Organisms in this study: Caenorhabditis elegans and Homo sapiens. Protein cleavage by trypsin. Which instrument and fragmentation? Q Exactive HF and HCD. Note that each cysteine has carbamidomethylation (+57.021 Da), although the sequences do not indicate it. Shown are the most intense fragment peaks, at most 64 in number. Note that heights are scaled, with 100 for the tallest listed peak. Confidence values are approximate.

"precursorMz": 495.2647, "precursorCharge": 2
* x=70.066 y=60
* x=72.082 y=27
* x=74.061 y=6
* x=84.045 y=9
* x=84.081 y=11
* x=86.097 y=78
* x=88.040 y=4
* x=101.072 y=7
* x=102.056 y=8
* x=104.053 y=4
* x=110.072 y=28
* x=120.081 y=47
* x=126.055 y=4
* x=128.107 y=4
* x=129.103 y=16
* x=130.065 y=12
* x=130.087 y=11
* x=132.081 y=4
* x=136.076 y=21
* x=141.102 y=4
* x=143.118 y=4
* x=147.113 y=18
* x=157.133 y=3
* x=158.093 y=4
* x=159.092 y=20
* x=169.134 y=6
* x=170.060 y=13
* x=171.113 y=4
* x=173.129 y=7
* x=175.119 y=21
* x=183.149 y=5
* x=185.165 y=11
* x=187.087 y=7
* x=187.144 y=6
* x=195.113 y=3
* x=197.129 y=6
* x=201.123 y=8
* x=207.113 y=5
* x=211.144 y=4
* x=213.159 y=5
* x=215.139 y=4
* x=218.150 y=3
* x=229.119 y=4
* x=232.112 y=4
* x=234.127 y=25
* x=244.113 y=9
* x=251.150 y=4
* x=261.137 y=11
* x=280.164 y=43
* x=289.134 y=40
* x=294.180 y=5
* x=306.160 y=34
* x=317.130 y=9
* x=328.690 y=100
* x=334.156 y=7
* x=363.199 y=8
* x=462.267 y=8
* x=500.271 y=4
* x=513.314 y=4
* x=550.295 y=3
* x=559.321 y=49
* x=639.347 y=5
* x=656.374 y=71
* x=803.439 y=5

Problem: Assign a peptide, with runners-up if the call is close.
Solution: WFPPVTSR
ID confidence: very high

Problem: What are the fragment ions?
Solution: y1 (175.119) | y3 (363.199) | y4 (462.267) | y5 (559.321) | y5²⁺ (280.164) | y6 (656.374) | y6²⁺ (328.690) | y7 (803.439) | b2 (334.156) | y1-NH3 (158.093) | y6-NH3 (639.347) | a2 (306.160) | int PV-CO (169.134) | int VT-CO (173.129) | int PP (195.113) | int PV (197.129) | int VT (201.123) | int PPV (294.180) | P immonium (70.066) | V immonium (72.082) | T immonium (74.061) | F immonium (120.081) | W immonium (159.092)

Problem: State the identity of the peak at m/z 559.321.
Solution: At m/z 559.321 the ion is y5, which denotes the last 5 residues (PVTSR), charge 1+.

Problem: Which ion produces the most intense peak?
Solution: The signal at m/z 328.690 is annotated y6²⁺: the last 6 residues (PPVTSR), charge 2+.

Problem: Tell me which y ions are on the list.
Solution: y1, y3, y4, y5, y6 and y7.